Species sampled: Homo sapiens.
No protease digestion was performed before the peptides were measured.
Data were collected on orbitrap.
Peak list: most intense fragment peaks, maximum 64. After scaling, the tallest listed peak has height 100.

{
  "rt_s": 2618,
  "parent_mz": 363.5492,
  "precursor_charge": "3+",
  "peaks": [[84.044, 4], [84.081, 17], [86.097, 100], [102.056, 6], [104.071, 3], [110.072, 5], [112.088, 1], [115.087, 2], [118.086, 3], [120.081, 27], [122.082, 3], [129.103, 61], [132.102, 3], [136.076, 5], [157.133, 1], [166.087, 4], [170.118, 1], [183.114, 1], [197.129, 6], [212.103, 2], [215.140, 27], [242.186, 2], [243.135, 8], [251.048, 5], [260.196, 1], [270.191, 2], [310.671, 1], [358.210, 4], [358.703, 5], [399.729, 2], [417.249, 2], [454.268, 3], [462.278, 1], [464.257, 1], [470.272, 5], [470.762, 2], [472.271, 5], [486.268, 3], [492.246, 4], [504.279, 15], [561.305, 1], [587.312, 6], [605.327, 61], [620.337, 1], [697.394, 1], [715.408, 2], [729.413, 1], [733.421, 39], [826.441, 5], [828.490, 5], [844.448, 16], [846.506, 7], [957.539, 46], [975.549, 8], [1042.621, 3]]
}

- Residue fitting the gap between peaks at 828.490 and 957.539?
  Delta = 129.049; match: glutamate (E) (residue mass 129.043).

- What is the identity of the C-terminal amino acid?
  Leucine or isoleucine, written L/I.

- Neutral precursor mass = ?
  1087.626 Da, found by subtracting 1.00728 from the m/z and multiplying the difference by 3.

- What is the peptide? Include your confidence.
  {"LEIKTSREI": "very high"}

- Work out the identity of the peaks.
  y1 = 132.102, y3 = 417.249, y4 = 504.279, y5 = 605.327, y6 = 733.421, y7 = 846.506, y8 = 975.549, b2 = 243.135, b7 = 828.490, b8 = 957.539, y4-H2O = 486.268, y5-H2O = 587.312, y6-H2O = 715.408, y6-H2O++ = 358.210, y6-NH3++ = 358.703, b8-H2O++ = 470.272, b8-NH3++ = 470.762, a2 = 215.140, internal IK = 242.186, immonium E-H2O = 84.044, immonium K-NH3 = 84.081, immonium L/I = 86.097, immonium E = 102.056, immonium R-NH3 = 112.088

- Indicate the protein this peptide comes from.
  Protein transport protein Sec23A (SEC23A, Q15436), residues 406 to 414.

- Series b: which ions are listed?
  b2, b7 and b8.

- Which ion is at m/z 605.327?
  m/z 605.327 is identified as y5, representing the last 5 residues (TSREI), charge 1+.

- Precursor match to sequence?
  Error in ppm: +1.9 (calculated m/z 363.5485).